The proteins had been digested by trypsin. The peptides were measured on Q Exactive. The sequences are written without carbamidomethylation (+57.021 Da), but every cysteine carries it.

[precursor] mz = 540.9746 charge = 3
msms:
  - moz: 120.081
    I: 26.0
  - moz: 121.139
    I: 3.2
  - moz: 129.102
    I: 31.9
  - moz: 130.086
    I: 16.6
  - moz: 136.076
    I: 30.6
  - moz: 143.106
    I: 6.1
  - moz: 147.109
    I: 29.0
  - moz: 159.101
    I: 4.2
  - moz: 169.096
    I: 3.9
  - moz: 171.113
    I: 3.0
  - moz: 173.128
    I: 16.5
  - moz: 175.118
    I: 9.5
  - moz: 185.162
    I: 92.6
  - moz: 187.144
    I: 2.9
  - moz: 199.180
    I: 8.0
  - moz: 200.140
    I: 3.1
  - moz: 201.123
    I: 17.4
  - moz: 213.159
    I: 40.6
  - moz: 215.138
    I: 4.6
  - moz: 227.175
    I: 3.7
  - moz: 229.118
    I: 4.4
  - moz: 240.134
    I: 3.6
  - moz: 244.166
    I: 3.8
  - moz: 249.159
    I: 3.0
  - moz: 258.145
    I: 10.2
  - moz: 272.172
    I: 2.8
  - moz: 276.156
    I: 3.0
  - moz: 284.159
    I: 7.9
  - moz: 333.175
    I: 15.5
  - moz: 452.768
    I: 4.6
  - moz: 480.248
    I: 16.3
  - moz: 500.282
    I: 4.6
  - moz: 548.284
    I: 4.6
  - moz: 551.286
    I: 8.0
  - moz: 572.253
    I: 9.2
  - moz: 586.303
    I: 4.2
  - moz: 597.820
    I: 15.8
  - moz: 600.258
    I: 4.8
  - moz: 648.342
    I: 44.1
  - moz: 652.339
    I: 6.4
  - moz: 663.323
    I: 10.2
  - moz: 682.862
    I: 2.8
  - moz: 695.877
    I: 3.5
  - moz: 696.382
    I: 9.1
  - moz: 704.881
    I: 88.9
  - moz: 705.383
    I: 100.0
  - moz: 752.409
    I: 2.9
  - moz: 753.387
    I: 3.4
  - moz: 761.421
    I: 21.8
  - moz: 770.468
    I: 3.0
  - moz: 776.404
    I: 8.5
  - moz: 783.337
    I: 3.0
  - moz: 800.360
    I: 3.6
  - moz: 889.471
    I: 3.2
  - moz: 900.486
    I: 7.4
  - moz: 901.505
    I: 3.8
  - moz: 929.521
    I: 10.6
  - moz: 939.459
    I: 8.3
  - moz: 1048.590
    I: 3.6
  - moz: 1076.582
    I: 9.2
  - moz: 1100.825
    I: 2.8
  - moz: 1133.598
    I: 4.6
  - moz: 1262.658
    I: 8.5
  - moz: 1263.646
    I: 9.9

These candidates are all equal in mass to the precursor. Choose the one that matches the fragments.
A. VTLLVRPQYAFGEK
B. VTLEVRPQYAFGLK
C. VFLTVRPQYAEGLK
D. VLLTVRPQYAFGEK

Which one? D, VLLTVRPQYAFGEK. Matched ions (b and y): 9 for A, 2 for B, 1 for C and 11 for D.

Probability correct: 99%
What each peak is: 276.156 -> y2, 333.175 -> y3, 480.248 -> y4, 551.286 -> y5, 939.459 -> y8, 548.284 -> y9^2+, 597.820 -> y10^2+, 648.342 -> y11^2+, 704.881 -> y12^2+, 761.421 -> y13^2+, 213.159 -> b2, 129.102 -> y1-H2O, 130.086 -> y1-NH3, 258.145 -> y2-H2O, 695.877 -> y12-H2O^2+, 696.382 -> y12-NH3^2+, 752.409 -> y13-H2O^2+, 185.162 -> a2, 173.128 -> internal-TV-CO, 187.144 -> internal-LT-CO, 199.180 -> internal-LL-CO, 201.123 -> internal-TV, 215.138 -> internal-LT, 227.175 -> internal-LL, 120.081 -> immonium F, 136.076 -> immonium Y, 705.383 -> y12^2+ isotope